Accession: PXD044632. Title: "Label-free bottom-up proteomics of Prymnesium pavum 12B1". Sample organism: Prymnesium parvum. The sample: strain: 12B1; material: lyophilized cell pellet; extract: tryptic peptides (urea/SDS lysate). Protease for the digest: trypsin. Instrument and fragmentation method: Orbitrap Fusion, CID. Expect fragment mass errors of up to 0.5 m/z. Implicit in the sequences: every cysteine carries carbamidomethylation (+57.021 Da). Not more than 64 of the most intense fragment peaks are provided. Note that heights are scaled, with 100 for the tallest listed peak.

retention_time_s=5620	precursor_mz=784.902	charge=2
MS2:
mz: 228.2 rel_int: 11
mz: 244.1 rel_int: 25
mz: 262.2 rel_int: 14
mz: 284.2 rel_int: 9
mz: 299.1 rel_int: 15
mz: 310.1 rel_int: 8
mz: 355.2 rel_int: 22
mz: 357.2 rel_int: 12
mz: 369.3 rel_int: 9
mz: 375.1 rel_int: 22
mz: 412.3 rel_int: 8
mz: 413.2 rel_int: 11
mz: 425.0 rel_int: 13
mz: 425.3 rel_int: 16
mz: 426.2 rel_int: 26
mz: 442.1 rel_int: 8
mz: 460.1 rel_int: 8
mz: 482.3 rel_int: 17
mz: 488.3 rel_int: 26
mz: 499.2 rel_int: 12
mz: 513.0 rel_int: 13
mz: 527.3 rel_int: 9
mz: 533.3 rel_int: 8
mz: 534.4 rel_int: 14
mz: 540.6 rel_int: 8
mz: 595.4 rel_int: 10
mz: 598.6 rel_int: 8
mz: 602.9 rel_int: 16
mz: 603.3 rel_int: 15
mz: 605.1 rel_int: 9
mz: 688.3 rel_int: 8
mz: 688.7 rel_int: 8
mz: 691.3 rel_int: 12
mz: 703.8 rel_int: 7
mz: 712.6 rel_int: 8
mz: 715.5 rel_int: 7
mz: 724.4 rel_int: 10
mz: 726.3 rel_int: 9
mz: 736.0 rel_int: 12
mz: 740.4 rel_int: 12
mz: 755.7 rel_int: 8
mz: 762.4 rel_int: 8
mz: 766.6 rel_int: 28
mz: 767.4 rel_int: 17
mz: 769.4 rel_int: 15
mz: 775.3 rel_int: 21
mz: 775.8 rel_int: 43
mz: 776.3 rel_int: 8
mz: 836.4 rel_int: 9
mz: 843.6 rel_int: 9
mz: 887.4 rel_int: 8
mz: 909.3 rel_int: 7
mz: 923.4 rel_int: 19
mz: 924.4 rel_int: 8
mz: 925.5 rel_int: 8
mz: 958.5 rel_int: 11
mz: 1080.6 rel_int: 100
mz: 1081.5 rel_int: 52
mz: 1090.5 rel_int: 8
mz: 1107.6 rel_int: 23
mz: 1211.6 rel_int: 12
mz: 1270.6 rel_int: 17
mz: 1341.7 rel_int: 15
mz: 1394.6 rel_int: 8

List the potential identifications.
NLAYNDYGGLILSR
Assignment confidence: 99%
Next best: n/a

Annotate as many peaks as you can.
262.2 -> y2+, 488.3 -> y4+, 715.5 -> y7+, 1107.6 -> y10+, 1270.6 -> y11+, 1341.7 -> y12+, 228.2 -> b2+, 299.1 -> b3+, 691.3 -> b6+, 1394.6 -> b13+, 357.2 -> y3-H2O+, 836.4 -> b7-H2O+, 775.8 -> parent-H2O++